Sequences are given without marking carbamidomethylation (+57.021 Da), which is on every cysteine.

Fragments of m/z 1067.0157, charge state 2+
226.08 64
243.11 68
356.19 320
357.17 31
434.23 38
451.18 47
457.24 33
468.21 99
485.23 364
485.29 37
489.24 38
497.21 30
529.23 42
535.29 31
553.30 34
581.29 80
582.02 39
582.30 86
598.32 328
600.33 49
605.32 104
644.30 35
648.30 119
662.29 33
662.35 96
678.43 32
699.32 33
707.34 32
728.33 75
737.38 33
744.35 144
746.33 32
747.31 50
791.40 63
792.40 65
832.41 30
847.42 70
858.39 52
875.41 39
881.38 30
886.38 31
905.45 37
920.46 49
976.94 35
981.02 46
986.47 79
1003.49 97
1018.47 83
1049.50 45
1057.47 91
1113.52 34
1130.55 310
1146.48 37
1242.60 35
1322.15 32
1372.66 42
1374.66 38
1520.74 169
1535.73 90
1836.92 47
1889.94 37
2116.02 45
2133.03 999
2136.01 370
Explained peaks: 662.35 y6 | 791.40 y7 | 1130.55 y10 | 1372.66 y12 | 1535.73 y13 | 243.11 b2 | 356.19 b3 | 485.23 b4 | 598.32 b5 | 875.41 b7 | 1003.49 b8 | 1113.52 y10-NH3 | 226.08 b2-NH3 | 468.21 b4-NH3 | 581.29 b5-NH3 | 744.35 b6-NH3 | 858.39 b7-NH3 | 986.47 b8-NH3 | 2133.03 prec
Top candidate: NQLEIYNQPNQEGPFDVK (prob. 99%)
Modifications: none; Formula: C94H141N25O32; Calculated monoisotopic mass: 2132.0174 Da; Error: -0.3 ppm; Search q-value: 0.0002; Precursor neutral mass: 2132.017 Da; Residues whose order the peaks leave open: N1-Q2, P9-Q11, G13-K18

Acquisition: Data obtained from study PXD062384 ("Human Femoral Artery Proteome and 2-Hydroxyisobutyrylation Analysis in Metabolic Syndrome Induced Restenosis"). Organism of origin: Homo sapiens. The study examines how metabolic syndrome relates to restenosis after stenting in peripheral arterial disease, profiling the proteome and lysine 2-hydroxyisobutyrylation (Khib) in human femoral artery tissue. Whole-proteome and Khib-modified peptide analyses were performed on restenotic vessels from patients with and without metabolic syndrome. Cleaved with trypsin. Acquisition instrument: timsTOF Pro. Fragment peaks have been charge-reduced to 1+ wherever their charge could be determined.